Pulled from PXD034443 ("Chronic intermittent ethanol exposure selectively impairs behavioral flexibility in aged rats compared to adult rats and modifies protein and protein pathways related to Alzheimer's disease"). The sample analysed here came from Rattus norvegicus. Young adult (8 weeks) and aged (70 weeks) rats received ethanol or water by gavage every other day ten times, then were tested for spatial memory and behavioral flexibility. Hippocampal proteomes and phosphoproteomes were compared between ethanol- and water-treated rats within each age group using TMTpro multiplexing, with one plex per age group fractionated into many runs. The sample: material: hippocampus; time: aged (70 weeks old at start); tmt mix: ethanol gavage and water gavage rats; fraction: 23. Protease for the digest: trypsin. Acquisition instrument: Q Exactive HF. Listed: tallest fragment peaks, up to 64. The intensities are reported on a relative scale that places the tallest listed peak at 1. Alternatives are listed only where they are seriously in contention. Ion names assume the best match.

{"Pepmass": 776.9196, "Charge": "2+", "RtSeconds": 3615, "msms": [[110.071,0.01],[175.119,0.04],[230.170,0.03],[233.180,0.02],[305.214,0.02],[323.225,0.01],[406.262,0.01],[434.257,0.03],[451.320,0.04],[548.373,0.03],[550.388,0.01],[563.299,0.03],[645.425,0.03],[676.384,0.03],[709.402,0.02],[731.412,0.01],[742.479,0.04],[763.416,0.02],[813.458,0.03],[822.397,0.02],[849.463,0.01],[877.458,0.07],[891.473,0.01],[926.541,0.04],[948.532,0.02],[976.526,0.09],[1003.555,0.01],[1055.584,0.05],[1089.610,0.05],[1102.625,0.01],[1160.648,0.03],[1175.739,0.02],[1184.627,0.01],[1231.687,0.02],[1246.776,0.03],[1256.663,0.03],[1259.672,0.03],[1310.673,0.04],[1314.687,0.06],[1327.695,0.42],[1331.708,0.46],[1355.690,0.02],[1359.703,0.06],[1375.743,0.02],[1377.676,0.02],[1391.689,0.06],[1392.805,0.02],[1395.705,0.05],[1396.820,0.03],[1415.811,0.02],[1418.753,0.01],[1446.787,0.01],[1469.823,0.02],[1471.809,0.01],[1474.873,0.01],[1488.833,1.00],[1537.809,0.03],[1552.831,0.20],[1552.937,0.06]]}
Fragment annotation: y1 = 175.119, whole tag = 305.214, a1 = 406.262, b1 = 434.257, b2 = 563.299, b3 = 676.384, b4 = 763.416, y8-64 = 813.458, a5 = 849.463, b5 = 877.458, y9-64 = 926.541, a6 = 948.532, b6 = 976.526, y10-64 = 1055.584, b7 = 1089.610, b8 = 1160.648, b9 = 1231.687, precursor = 1552.831
Suggested sequence: (tmtpro)-EELSNVLAAM(ox)R, probable
Modifications: a TMTpro tag on the N-terminus and oxidation on M10
Formula: C59[13C]7H114N16[15N]2O22S
Theoretical neutral mass: 1551.8251 Da
Precursor mass error: -0.3 ppm
Explained intensity: 22%
Observed mass: 1551.825 Da
Order not fixed by the main ion series: none